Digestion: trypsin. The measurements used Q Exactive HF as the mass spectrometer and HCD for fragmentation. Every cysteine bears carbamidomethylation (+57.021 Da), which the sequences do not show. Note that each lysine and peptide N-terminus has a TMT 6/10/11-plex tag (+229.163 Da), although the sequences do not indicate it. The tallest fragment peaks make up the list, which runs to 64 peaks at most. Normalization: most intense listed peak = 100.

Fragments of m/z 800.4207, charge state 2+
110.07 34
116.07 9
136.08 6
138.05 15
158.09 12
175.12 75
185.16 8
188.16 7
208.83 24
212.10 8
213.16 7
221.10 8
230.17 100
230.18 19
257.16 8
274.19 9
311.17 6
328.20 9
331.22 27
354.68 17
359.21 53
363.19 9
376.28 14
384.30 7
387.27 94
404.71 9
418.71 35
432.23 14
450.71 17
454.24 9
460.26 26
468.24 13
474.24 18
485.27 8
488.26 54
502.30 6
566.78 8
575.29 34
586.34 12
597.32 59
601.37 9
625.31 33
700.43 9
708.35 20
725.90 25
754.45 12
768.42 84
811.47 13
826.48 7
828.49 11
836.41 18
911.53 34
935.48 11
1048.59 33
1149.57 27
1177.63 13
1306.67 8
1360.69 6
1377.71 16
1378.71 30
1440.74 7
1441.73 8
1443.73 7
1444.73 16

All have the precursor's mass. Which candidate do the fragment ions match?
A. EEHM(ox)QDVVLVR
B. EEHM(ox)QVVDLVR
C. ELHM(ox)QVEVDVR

Option: B; peptide: EEHM(ox)QVVDLVR.

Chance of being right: 99%
Labelled peaks: 230.17: tag ion, 387.27: y3+, 768.42: parent-CH4SO++, 175.12: y1+, 597.32: a3+, 488.26: b2+, 359.21: b1+, 911.53: y8-CH4SO+, 110.07: immonium H, 625.31: b3+, 1048.59: y9-CH4SO+, 331.22: a1+, 1149.57: b8-CH4SO+, 460.26: a2+, 708.35: b4-CH4SO+, 836.41: b5-CH4SO+, 474.24: int M(ox)QVV, 450.71: b5++, 811.47: y7-NH3+, 1177.63: y10-CH4SO+, 158.09: y1-NH3+, 935.48: b6-CH4SO+, 828.49: y7+, 700.43: y6+, 274.19: y2+, 601.37: y5+, 257.16: y2-NH3+, 185.16: int LV-CO, 485.27: y4-NH3+, 213.16: int LV, 502.30: y4+